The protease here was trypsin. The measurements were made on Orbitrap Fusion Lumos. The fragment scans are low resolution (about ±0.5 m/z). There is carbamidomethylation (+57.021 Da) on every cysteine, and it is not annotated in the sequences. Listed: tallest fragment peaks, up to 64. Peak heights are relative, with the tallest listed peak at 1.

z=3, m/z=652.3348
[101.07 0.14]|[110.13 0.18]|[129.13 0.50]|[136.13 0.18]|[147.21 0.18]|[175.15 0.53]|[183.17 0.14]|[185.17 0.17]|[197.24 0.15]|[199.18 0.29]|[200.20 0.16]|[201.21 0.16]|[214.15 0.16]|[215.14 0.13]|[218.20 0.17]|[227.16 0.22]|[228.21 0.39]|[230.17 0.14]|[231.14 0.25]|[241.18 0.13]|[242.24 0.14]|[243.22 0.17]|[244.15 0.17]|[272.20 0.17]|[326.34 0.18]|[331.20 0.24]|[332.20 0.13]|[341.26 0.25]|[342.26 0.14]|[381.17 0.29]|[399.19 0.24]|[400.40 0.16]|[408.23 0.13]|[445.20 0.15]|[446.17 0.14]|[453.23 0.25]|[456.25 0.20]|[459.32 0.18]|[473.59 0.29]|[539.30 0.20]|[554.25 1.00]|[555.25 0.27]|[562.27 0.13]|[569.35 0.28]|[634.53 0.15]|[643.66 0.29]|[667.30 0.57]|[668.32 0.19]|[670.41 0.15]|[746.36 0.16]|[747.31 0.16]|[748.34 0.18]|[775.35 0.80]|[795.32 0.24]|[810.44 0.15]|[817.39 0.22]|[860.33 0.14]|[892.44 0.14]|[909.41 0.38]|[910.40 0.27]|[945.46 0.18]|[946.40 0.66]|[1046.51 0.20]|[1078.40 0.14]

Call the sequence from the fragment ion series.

With m/z 652.3348 and charge 3+, the precursor has a neutral mass of 1953.983 Da.

y ladder, read from the C-terminal end, beginning with water plus a proton (19.018):
y1 175.15: +156.13 = R
y3 453.23: +278.08 = a gap, perhaps D + Y, or F + M, or M + M(+15.99)
y4 554.25: +101.02 = T
y5 667.30: +113.05 = L/I
y6 795.32: +128.02 = K/Q
y7 909.41: +114.09 = N
How far from the last y ion to MH+? 1045.58 = a gap (residues unknown)

b series | from N-terminus | start H+ (1.007):
b2 242.24: +241.23 = a gap, perhaps K/Q + L/I
b3 341.26: +99.02 = V
b4 456.25: +114.99 = D
b5 569.35: +113.10 = L/I
b6 670.41: +101.06 = T
b7 817.39: +146.98 = a gap consistent with F, or M(+15.99)
b9 1046.51: +229.12 = a gap, perhaps D + N, or K/Q + T

That gives [gap 241.23]VDLT[gap 146.98][gap 229.12]N(K/Q)LT[gap 278.08]R; these steps do not settle the rest. Each L may be isoleucine.

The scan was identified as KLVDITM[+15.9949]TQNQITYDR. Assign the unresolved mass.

The gap of 241.23 is KL, calculated 241.179.
The gap of 146.98 is M[+15.9949], calculated 147.035.
The gap of 229.12 is TQ, calculated 229.106.
The gap of 278.08 is YD, calculated 278.090.
Its calculated mass is 1953.983 Da, and the precursor gives 1953.983.

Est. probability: 0.99
Annotated peaks: 101.07: a1 | 136.13: imm Y | 175.15: y1 | 214.15: a2 | 227.16: y3^2 | 242.24: b2 | 341.26: b3 | 453.23: y3 | 456.25: b4 | 554.25: y4 | 555.25: y4 13C | 569.35: b5 | 667.30: y5 | 668.32: y5 13C | 670.41: b6 | 795.32: y6 | 817.39: b7 | 909.41: y7 | 910.40: y7 13C | 1046.51: b9